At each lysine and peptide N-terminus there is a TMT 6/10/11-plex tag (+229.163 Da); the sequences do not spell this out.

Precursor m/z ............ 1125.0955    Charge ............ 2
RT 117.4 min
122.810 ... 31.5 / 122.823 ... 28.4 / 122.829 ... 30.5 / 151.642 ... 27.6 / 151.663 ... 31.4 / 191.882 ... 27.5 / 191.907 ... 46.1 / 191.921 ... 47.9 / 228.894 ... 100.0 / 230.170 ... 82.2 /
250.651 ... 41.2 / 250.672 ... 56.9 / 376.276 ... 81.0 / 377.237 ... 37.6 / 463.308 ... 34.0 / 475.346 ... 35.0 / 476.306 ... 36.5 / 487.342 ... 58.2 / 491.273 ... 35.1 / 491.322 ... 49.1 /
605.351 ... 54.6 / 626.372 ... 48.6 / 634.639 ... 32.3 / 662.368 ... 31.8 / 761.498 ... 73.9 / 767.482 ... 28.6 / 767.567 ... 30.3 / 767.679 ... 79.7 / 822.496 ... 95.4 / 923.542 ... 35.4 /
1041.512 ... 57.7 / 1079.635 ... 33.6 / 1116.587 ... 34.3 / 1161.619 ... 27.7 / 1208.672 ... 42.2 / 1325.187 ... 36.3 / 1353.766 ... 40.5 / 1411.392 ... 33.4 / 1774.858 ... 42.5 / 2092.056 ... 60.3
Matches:
1. FVEGYTDEGVTPVYSK (prob. 0.99)
Modified residues: only the fixed ones
Chemical formula: C98[13C]8H159N19[15N]2O32
Backbone bonds with an ion: 11 of 15
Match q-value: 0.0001
Taxon: Lacticaseibacillus rhamnosus
Order not shown by the fragments: Y5-D7, G9-V10, P12-V13
Fragment annotation:
m/z 230.170: tag ion
m/z 376.276: y1
m/z 377.237: b1
m/z 463.308: y2
m/z 476.306: b2
m/z 605.351: b3
m/z 626.372: y3
m/z 662.368: b4
m/z 822.496: y5
m/z 923.542: y6
m/z 1041.512: b7
m/z 1079.635: y8
m/z 1116.587: precursor-NH3 2+
m/z 1208.672: y9

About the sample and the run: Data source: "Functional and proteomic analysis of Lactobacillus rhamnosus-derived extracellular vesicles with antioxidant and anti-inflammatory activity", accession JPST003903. Sample origin: Lacticaseibacillus rhamnosus. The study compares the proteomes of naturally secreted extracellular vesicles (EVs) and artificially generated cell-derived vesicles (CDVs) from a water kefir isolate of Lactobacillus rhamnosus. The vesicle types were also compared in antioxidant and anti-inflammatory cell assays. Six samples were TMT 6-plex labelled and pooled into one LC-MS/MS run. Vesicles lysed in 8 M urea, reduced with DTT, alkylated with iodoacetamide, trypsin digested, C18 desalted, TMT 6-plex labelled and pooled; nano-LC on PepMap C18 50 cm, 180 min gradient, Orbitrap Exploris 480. Experimental condition: strain: BS-Pro-8 (KCTC 15876BP); material: bacterial vesicles (extracellular vesicles and cell-derived vesicles, pooled); method: TMT 6-plex, nano-LC C18, Orbitrap Exploris 480; tmt channels: extracellular vesicles and cell-derived vesicles. Proteins were cut into peptides with trypsin. Fragmentation = HCD.